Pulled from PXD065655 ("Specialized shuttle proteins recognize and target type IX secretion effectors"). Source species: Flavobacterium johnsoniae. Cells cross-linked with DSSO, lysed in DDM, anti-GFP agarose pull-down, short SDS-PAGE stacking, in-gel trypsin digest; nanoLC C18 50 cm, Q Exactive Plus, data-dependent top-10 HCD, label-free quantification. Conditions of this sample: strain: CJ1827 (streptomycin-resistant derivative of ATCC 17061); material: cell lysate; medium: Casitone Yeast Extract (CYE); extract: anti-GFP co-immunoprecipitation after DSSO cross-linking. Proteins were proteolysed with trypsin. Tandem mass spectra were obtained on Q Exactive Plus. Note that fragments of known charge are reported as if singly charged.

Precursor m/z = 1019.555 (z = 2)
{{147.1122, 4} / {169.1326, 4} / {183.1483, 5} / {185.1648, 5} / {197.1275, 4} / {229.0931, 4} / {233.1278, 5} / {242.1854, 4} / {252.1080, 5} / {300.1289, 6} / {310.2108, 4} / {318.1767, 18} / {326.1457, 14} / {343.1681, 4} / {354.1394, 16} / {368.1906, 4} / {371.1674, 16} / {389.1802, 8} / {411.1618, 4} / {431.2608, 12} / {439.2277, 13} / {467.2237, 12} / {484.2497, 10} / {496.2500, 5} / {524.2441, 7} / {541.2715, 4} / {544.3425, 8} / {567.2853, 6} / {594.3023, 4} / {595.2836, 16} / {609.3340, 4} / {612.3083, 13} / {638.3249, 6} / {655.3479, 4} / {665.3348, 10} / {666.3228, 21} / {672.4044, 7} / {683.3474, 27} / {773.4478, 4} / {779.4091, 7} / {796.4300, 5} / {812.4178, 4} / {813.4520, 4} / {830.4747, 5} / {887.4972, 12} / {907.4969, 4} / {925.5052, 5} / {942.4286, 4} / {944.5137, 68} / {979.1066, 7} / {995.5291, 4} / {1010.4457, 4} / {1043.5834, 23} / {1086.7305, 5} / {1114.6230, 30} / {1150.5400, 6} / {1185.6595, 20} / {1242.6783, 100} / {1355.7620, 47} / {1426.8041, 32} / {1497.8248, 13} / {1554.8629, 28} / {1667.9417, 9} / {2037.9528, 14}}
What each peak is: {"147.1122": "y1+", "318.1767": "y3+", "431.2608": "y4+", "544.3425": "y5+", "672.4044": "y7+", "773.4478": "y8+", "830.4747": "y9+", "887.4972": "y10+", "944.5137": "y11+", "1043.5834": "y12+", "1114.6230": "y13+", "1185.6595": "y14+", "1242.6783": "y15+", "1355.7620": "y16+", "1426.8041": "y17+", "1497.8248": "y18+", "1554.8629": "y19+", "1667.9417": "y20+", "229.0931": "b3+", "300.1289": "b4+", "371.1674": "b5+", "484.2497": "b6+", "541.2715": "b7+", "612.3083": "b8+", "683.3474": "b9+", "796.4300": "b10+", "995.5291": "b13+", "813.4520": "y9-NH3+", "354.1394": "b5-NH3+", "467.2237": "b6-NH3+", "524.2441": "b7-NH3+", "594.3023": "b8-H2O+", "595.2836": "b8-NH3+", "665.3348": "b9-H2O+", "666.3228": "b9-NH3+", "779.4091": "b10-NH3+", "655.3479": "a9+"}
Sequences that fit: {"GGNAALGAAIGAAVGGGTGALIGNK": "99%"}
Modified residues: none | Elemental formula: C86H148N28O29 | Calculated monoisotopic mass: 2037.0967 Da | Matched intensity: 80% | Cleavages seen: 20 of 24 | Measured neutral mass: 2037.095 Da | Order not fixed by the main ion series: G1-N3, G19-A20, G23-N24